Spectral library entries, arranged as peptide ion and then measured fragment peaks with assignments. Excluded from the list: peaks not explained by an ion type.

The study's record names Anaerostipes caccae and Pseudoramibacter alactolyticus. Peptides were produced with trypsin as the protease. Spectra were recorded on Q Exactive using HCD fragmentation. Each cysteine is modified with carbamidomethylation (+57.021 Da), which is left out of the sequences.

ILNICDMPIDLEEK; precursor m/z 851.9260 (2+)
843.449[100] <y7>
1249.540[86] <y10>
341.218[81] <b3>
199.181[48] <a2>
1089.511[48] <y9>
1362.631[41] <y11>
227.176[38] <b2>
129.102[33] <y1-H2O>
633.310[33] <y5>
1476.669[32] <y12>
518.284[32] <y4>
974.483[29] <y8>
326.171[16] <internal PID>
746.394[14] <y6>
426.308[12] <a4>
387.188[11] <y3-H2O>
503.195[11] <internal NICD>
1459.655[10] <y12-NH3>
597.309[10] <b5-NH3>
405.202[10] <y3>
133.042[10] <imm(C(cam))>
454.304[9] <b4>
276.158[9] <y2>
147.112[8] <y1>
389.152[8] <internal ICD>
568.302[8] <internal PIDLE>
130.086[7] <y1-NH3>
Match confidence: very high